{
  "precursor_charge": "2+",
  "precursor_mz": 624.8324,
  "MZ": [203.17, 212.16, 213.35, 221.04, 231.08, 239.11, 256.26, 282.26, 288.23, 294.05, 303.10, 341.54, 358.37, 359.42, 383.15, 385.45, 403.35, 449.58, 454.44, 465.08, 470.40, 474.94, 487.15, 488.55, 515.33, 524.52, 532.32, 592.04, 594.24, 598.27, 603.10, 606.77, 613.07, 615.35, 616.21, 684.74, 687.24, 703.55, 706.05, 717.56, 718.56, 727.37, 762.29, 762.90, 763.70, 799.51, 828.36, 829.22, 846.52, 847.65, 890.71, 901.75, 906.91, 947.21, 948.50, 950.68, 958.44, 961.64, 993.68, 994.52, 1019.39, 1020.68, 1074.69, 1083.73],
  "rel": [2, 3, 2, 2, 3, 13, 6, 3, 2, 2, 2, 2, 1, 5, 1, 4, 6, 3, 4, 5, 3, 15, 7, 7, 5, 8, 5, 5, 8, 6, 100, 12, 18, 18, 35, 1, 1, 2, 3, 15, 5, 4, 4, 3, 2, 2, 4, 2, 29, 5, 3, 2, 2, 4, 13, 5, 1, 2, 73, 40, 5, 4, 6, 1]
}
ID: [Delta:H(2)C(2)]-TKFETEQALR 0.80 or something else 0.20
Marked peaks: 717.56 y6, 846.52 y7, 993.68 y8, 256.26 b2, 403.35 b3, 532.32 b4, 762.29 b6, 890.71 b7, 961.64 b8, 1074.69 b9, 470.40 y4-NH3, 239.11 b2-NH3, 385.45 b3-H2O, 515.33 b4-NH3, 615.35 b5-H2O, 616.21 prec-H2O²⁺, 718.56 y6 M+1, 847.65 y7 M+1, 994.52 y8 M+1

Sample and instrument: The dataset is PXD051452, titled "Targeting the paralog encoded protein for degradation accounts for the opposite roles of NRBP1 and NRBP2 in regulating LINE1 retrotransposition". The sample analysed here came from Homo sapiens. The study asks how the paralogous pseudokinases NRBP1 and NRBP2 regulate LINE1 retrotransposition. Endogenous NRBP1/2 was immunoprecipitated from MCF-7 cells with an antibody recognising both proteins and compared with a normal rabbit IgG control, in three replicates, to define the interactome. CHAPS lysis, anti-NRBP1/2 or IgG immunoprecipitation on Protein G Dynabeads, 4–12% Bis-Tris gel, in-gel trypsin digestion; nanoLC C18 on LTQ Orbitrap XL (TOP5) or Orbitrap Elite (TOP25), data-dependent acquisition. The sample: strain: MCF-7; material: cells; extract: immunoprecipitate, in-gel trypsin digest. enzyme=trypsin. Low-resolution MS/MS; allow 0.5 m/z on fragment masses.